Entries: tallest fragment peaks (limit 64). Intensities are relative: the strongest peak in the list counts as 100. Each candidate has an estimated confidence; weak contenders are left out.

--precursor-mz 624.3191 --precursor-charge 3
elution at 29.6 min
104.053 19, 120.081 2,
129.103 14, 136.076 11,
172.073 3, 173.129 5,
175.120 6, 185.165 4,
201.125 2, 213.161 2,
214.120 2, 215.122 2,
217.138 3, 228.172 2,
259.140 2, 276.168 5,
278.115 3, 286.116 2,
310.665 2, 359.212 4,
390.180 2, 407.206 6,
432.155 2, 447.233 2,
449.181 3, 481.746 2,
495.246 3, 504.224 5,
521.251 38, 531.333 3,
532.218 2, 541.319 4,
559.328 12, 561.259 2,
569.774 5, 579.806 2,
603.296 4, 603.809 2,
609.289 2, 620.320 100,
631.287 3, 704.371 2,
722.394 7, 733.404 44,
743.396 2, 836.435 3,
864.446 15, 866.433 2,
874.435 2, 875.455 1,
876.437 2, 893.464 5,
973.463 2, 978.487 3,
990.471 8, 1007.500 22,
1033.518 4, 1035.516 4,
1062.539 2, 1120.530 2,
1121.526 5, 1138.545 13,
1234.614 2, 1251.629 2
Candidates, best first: {"KVMSIYNGNMIVNMTR": "99%"}
Modifications: none | Formula: C79H135N23O23S3 | Calculated monoisotopic mass: 1869.9263 Da | Precursor error: +4.9 ppm | Matched intensity: 88% | Bonds covered: 13 of 15 | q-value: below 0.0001 | Organism: Methanococcus maripaludis | Neutral mass: 1869.935 Da | Order not shown by the fragments: K1-V2, S4-I5
Ion assignments:
- 175.120: y1
- 276.168: y2
- 407.206: y3
- 521.251: y4
- 620.320: y5
- 310.665: y5^2
- 733.404: y6
- 864.446: y7
- 978.487: y8
- 1035.516: y9
- 228.172: b2
- 359.212: b3
- 559.328: b5
- 722.394: b6
- 836.435: b7
- 893.464: b8
- 447.233: b8^2
- 1007.500: b9
- 1138.545: b10
- 569.774: b10^2
- 1251.629: b11
- 259.140: y2-17
- 390.180: y3-17
- 504.224: y4-17
- 603.296: y5-17
- 541.319: b5-18
- 875.455: b8-18
- 876.437: b8-17
- 990.471: b9-17
- 495.246: b9-18^2
- 1120.530: b10-18
- 1121.526: b10-17
- 561.259: b10-17^2
- 531.333: a5
- 172.073: NG internal
- 173.129: SI-28 internal
- 185.165: IV-28 internal
- 201.125: SI internal
- 213.161: IV internal
- 214.120: VN internal
- 278.115: YN internal
- 286.116: NGN internal
- 449.181: YNGN internal
- 104.053: M immonium
- 136.076: Y immonium

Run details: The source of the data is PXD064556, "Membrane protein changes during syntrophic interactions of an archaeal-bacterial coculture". The study's record names Nitratidesulfovibrio vulgaris str. Hildenborough and Methanococcus maripaludis S2. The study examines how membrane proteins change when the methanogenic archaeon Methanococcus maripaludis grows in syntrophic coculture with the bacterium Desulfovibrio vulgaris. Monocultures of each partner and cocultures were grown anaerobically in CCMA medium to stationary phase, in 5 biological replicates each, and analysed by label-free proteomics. Sample conditions: treatment: monoculture; material: whole cells; medium: CCMA medium, anaerobic, 37 °C; time: stationary phase. The proteins underwent trypsin digestion. The instrument in this experiment was Orbitrap Exploris 480; ions were fragmented by HCD.